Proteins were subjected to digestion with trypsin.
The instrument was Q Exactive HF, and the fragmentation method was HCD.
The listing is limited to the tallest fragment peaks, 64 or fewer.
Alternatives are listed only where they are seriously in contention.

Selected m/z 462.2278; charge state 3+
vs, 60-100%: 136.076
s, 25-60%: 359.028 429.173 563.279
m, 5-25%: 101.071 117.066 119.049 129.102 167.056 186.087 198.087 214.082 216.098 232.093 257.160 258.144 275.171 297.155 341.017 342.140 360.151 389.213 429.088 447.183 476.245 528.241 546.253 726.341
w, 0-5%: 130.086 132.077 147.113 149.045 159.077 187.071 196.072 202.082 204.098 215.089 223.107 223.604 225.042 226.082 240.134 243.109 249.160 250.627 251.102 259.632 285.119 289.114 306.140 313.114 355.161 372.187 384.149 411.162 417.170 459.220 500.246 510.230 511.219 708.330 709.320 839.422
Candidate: [Carbamidomethyl]-SSQSVLYSSNQK - 75% or another sequence or form - 25%
What each peak is:
m/z 101.071: imm. Q
m/z 117.066: a1
m/z 129.102: y1-H2O
m/z 130.086: y1-NH3
m/z 136.076: imm. Y
m/z 147.113: y1
m/z 198.087: int(SQ-H2O)
m/z 202.082: int(SN)
m/z 204.098: a2
m/z 214.082: b2-H2O
m/z 216.098: int(SQ)
m/z 223.107: int(YS-CO)
m/z 232.093: b2
m/z 243.109: int(NQ)
m/z 251.102: int(YS)
m/z 257.160: y2-H2O
m/z 258.144: y2-NH3
m/z 275.171: y2
m/z 289.114: int(SSN)
m/z 342.140: b3-H2O
m/z 355.161: y6-NH3^2
m/z 360.151: b3
m/z 372.187: y3-NH3
m/z 389.213: y3
m/z 417.170: int(SSNQ)
m/z 429.173: b4-H2O
m/z 447.183: b4
m/z 459.220: y4-NH3
m/z 476.245: y4
m/z 528.241: b5-H2O
m/z 546.253: b5
m/z 563.279: y5
m/z 708.330: y6-H2O
m/z 709.320: y6-NH3
m/z 726.341: y6
m/z 839.422: y7